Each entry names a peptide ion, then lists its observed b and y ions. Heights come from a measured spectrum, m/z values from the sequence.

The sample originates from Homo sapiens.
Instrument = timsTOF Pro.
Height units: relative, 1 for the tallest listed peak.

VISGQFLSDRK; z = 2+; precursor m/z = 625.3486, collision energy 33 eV
[1037.537, 0.49][y9+]  [950.505, 0.40][y8+]  [947.483, 0.11][b9+]  [893.484, 0.13][y7+]
[765.425, 0.28][y6+]  [745.424, 0.13][b7+]  [618.357, 1.00][y5+]  [505.273, 0.32][y4+]
[485.272, 0.22][b5+]  [418.241, 0.34][y3+]  [303.214, 0.49][y2+]  [300.192, 0.30][b3+]
[213.160, 0.67][b2+]

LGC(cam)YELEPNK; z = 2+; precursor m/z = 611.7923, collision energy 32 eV
[1109.493, 0.24][y9+]  [1052.472, 0.24][y8+]  [892.441, 0.24][y7+]  [865.376, 0.70][b7+]
[736.333, 0.53][b6+]  [729.378, 1.00][y6+]  [623.249, 0.89][b5+]  [600.335, 0.73][y5+]
[487.251, 0.31][y4+]  [358.208, 0.48][y3+]  [331.143, 0.70][b3+]  [261.156, 0.25][y2+]

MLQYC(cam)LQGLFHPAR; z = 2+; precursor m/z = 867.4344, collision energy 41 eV
[1489.737, 0.18][y12+]  [1391.660, 0.06][b11+]  [1361.678, 0.16][y11+]  [1198.615, 0.10][y10+]
[1107.533, 0.15][b9+]  [1038.584, 0.18][y9+]  [994.448, 0.07][b8+]  [937.427, 0.08][b7+]
[925.500, 0.42][y8+]  [809.368, 0.14][b6+]  [797.442, 0.31][y7+]  [740.420, 0.24][y6+]
[696.284, 0.33][b5+]  [627.336, 0.35][y5+]  [536.254, 0.29][b4+]  [480.268, 0.46][y4+]
[373.190, 0.74][b3+]  [343.209, 1.00][y3+]

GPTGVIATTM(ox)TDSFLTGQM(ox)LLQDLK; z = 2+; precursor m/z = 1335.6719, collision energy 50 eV
[1162.614, 0.32][y10+]  [876.486, 0.72][y7+]  [729.451, 0.62][y6+]  [697.388, 0.14][b8+]
[616.366, 0.27][y5+]  [596.340, 0.42][b7+]  [525.303, 0.79][b6+]  [503.282, 1.00][y4+]
[412.219, 0.76][b5+]

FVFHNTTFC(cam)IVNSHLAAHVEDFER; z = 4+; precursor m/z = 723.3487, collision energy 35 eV
[1323.644, 0.28][y11+]  [1267.593, 0.28][b10+]  [1220.579, 0.08][b21++]  [1186.585, 0.22][y10+]
[1180.558, 0.41][y20++]  [1154.509, 0.41][b9+]  [1123.537, 0.06][y19++]  [1098.544, 0.26][b19++]
[1073.501, 0.34][y9+]  [1022.489, 0.41][y17++]  [1002.464, 0.35][y8+]  [994.478, 0.30][b8+]
[980.480, 0.30][b17++]  [948.955, 0.28][y16++]  [944.962, 0.49][b16++]  [931.427, 0.35][y7+]
[868.939, 0.56][y15++]  [852.901, 0.30][b14++]  [847.410, 0.68][b7+]  [812.397, 0.28][y14++]
[794.368, 0.86][y6+]  [784.372, 0.37][b13++]  [762.863, 1.00][y13++]  [746.362, 0.15][b6+]
[740.856, 0.47][b12++]  [705.842, 0.65][y12++]  [695.299, 0.53][y5+]  [662.326, 0.45][y11++]
[645.314, 0.57][b5+]  [634.300, 0.13][b10++]  [593.796, 0.96][y10++]  [577.758, 0.57][b9++]
[566.257, 0.97][y4+]  [537.254, 0.50][y9++]  [531.271, 0.15][b4+]  [501.736, 0.49][y8++]
[497.743, 0.61][b8++]  [466.217, 0.55][y7++]  [451.230, 0.47][y3+]  [424.208, 0.28][b7++]
[247.144, 0.35][b2+]

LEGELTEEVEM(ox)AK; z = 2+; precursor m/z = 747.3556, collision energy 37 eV
[1251.577, 0.46][y11+]  [1194.556, 0.71][y10+]  [1065.513, 0.46][y9+]  [1000.483, 0.11][b9+]
[952.429, 0.76][y8+]  [901.415, 0.66][b8+]  [851.382, 0.65][y7+]  [772.372, 0.59][b7+]
[722.339, 0.35][y6+]  [593.296, 0.13][y5+]  [542.282, 0.80][b5+]  [494.228, 0.85][y4+]
[429.198, 0.48][b4+]  [365.185, 0.24][y3+]  [300.155, 0.93][b3+]  [243.134, 0.62][b2+]
[218.150, 1.00][y2+]